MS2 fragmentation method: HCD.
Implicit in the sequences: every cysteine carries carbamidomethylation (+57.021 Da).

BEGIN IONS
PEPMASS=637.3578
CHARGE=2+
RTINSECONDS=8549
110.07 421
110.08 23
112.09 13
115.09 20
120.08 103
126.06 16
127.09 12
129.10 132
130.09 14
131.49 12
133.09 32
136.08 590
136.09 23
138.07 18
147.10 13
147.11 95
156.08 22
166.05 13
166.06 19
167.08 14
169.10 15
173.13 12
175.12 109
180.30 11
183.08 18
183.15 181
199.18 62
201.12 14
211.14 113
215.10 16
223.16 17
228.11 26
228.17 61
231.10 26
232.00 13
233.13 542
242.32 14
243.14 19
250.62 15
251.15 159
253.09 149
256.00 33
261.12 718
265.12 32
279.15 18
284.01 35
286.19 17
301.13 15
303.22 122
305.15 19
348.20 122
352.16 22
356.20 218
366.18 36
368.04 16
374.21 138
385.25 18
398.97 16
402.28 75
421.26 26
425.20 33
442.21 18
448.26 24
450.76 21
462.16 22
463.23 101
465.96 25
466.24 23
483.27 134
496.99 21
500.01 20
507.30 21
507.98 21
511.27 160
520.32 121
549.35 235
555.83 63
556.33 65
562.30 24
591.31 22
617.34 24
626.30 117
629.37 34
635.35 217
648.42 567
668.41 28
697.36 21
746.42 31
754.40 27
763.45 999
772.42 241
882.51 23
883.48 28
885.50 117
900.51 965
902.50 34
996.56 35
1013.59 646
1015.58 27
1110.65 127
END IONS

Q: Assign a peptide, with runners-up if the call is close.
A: YPLHDVFVRK (very high)

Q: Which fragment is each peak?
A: y6 at 763.45, y7 at 900.51, b2 at 261.12, y8 at 1013.59, imm(Y) at 136.08, y5 at 648.42, a2 at 233.13, imm(H) at 110.07, y4 at 549.35, b3-H2O at 356.20, internal PL-CO at 183.15, b4 at 511.27, internal LH at 251.15, internal HD at 253.09, b3 at 374.21, a4 at 483.27, y1-H2O at 129.10, y9 at 1110.65, y2 at 303.22, internal PLH at 348.20, b5 at 626.30, internal PL at 211.14, imm(F) at 120.08, internal PLHD at 463.23, y1 at 147.11, y3 at 402.28, y9 2+ isotope at 556.33, y9 2+ at 555.83, internal LHD at 366.18, y8-NH3 at 996.56, y6-NH3 at 746.42, y7-NH3 at 883.48, internal PLHDV at 562.30, internal HDV at 352.16, y7 2+ at 450.76, y8 2+ at 507.30, y3-NH3 at 385.25, internal LH-CO at 223.16, y2-NH3 at 286.19, internal DV at 215.10, y1-NH3 at 130.09, imm(R-NH3) at 112.09

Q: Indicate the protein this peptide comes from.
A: Small ribosomal subunit protein eS1 (RPS3A, P61247), residues 205 to 214.

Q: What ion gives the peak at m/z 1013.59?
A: m/z 1013.59 represents y8, namely the last 8 residues (LHDVFVRK), charge 1+.

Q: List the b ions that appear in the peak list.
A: b2, b3, b4 and b5.